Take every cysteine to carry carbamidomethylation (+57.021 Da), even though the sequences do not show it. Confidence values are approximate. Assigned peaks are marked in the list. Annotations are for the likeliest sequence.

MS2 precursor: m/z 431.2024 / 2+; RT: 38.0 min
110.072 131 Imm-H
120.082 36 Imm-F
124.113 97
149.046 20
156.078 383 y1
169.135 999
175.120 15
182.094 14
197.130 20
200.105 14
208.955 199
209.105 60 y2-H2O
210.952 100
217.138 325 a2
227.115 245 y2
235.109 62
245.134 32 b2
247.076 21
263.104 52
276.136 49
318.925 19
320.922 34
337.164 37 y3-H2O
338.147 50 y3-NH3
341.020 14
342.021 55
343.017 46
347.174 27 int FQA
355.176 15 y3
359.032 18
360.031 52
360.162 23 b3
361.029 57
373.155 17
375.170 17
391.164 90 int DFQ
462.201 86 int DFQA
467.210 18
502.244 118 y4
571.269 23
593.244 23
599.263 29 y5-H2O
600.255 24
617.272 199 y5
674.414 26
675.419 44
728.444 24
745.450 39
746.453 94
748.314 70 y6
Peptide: LMDFQAH, very high, 99%
Elemental formula: C38H56N10O11S | Intensity explained: 46% | Backbone bonds with an ion: 6 of 6 | Species: Homo sapiens | Observed mass: 860.390 Da | Order taken from the database: none

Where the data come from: Sample species: Homo sapiens. Fragmentation mode: HCD.